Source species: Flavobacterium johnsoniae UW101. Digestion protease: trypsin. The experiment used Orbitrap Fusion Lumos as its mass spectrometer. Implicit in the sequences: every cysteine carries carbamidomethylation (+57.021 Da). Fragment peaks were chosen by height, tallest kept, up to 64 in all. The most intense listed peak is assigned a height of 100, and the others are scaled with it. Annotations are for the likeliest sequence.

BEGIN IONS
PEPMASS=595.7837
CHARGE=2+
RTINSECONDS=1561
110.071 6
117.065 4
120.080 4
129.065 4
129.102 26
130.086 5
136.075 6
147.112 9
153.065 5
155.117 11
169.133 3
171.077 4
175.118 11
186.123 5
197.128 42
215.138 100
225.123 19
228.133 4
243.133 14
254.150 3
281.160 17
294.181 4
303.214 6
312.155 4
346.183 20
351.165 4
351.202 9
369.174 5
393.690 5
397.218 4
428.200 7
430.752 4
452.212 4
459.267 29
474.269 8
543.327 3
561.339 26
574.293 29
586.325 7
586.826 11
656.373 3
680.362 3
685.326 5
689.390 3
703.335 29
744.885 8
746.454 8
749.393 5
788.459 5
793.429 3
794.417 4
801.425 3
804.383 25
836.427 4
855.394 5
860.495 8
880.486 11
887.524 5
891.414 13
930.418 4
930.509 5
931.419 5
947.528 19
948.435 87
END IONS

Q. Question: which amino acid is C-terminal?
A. Arginine [R].

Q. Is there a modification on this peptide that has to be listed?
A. No.

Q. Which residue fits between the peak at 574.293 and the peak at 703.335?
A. The gap comes to 129.042. The residue that fits is glutamate (E), residue mass 129.043.

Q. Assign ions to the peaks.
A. y1 = 175.118; y3 = 346.183; y4 = 459.267; y5 = 574.293; y6 = 703.335; y7 = 804.383; y8 = 891.414; y9 = 948.435; b2 = 243.133; y6-H2O = 685.326; y7-H2O^2 = 393.690; y9-H2O = 930.418; b2-H2O = 225.123; b4-H2O = 369.174; a2 = 215.138

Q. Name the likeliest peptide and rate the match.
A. {"EIGSTEDLGNR": "99%"}
Likely co-fragmented peptide: ELSNGKPIGFK (2+, m/z 595.33): y1 = 147.112; y2 = 294.181; y3 = 351.202; y5 = 561.339; y7 = 746.454; y8 = 860.495; y9 = 947.528